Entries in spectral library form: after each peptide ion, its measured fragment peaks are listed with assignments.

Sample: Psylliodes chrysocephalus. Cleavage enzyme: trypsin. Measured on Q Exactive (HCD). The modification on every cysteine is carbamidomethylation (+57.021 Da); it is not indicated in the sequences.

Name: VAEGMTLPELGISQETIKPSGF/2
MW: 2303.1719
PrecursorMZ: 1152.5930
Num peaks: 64
171.113 5 b2
175.119 3
227.103 3 int. PE
258.109 7 int. QE
272.106 3 int. GMT-H2O
290.117 4 int. GMT
300.156 3 b3
340.186 4 int. LPE
357.174 5 b4
385.191 4
389.144 5
401.148 6
407.192 20 y4
412.219 8
440.213 6
454.228 4
472.179 4
488.219 4 b5
510.293 5 int. PELGI
514.230 5
535.288 22 y5
541.260 5
553.301 15
559.270 4
571.245 12
585.270 11
589.265 8 b6
603.280 9
639.319 5
656.346 4
657.332 4
674.363 5
684.338 17 b7-H2O
702.350 11 b7
711.366 4
729.380 4
749.417 5 y7
801.923 8 y15^2+
854.427 7
878.465 4 y8
928.460 3
937.460 5
955.476 7
1028.025 3
1050.544 10
1063.540 4
1068.558 11
1093.552 15 y10
1098.553 4 b11
1144.606 3
1146.596 5
1155.557 6
1196.651 16
1263.660 16 y12
1268.626 3
1376.742 7 y13
1383.659 7
1553.766 3
1584.823 4 y15-H2O
1602.838 100 y15
1682.791 3
1715.918 10 y16
1816.972 8 y17
1817.938 5
P(correct): 99%